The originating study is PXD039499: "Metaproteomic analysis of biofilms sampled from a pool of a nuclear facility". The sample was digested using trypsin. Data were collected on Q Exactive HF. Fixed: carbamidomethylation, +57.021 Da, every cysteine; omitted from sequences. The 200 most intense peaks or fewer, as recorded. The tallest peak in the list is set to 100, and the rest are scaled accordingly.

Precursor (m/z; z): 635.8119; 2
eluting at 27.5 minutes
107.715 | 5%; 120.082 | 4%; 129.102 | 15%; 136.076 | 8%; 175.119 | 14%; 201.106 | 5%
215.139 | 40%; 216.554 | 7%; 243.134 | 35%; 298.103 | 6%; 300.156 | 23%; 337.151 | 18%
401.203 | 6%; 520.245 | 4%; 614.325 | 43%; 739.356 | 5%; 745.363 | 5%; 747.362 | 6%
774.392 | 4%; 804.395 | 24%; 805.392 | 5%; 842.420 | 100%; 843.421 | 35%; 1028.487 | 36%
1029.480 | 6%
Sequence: IEGEPMPVQDR (0.90)
PTMs: none
Chemical formula: C53H87N15O19S
Calculated mass: 1269.6023 Da
Intensity explained: 72%
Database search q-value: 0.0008
Neutral mass: 1269.609 Da
Peak labels: 842.420 [y7], 614.325 [y5], 215.139 [a2], 1028.487 [y9], 243.134 [b2], 843.421 [y7+i], 300.156 [b3], 175.119 [y1], 745.363 [y6]